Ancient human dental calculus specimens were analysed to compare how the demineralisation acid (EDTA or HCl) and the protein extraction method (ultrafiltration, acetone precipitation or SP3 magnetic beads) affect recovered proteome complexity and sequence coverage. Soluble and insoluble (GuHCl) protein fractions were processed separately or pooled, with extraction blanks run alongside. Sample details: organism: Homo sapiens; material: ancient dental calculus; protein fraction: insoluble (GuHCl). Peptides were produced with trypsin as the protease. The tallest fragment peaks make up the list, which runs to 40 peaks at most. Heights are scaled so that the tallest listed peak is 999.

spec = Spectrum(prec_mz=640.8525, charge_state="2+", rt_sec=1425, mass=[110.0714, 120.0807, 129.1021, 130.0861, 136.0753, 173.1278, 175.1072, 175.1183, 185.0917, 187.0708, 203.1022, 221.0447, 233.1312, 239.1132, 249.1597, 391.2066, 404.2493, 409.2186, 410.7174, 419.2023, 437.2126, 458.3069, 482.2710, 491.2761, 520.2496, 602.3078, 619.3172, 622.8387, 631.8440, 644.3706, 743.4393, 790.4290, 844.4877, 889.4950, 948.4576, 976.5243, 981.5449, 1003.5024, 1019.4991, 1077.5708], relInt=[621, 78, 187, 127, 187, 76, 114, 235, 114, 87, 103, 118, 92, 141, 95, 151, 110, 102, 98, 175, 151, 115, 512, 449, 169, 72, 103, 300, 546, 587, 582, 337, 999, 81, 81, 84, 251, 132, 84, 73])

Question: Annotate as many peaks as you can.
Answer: 175.1183 y1, 458.3069 y4, 644.3706 y6, 743.4393 y7, 844.4877 y8, 981.5449 y9, 491.2761 y9++, 187.0708 b2, 437.2126 b4, 482.2710 y9-H2O++, 419.2023 b4-H2O, 520.2496 b5-H2O, 619.3172 b6-H2O, 409.2186 a4, 631.8440 parent-H2O++, 239.1132 internal HT, 110.0714 imm. H

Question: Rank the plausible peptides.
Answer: EGIHTVGELVAR
Confidence: 0.99

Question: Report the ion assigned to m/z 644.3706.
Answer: m/z 644.3706 = y6; the last 6 residues (GELVAR), charge 1+.